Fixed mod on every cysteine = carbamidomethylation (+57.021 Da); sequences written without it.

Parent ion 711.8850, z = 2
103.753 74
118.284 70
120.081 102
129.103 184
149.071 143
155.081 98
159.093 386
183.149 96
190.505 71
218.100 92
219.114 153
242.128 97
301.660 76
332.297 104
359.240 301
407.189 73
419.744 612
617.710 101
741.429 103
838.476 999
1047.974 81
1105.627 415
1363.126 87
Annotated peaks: 359.240 = y3 +ARL, 741.429 = y7, 838.476 = y8 +P, 419.744 = y8++, 1105.627 = y11 +GPI, 155.081 = int. GP, 159.093 = imm(W)
What it could be:
1. WMGPIPPAVN[Deamidated]ARL	likely, 80%
Measured neutral mass: 1421.755 Da

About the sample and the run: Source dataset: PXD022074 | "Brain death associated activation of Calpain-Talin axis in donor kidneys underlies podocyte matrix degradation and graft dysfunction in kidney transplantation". The analysed material came from Homo sapiens. The sample was digested using trypsin. Instrument = Q Exactive HF.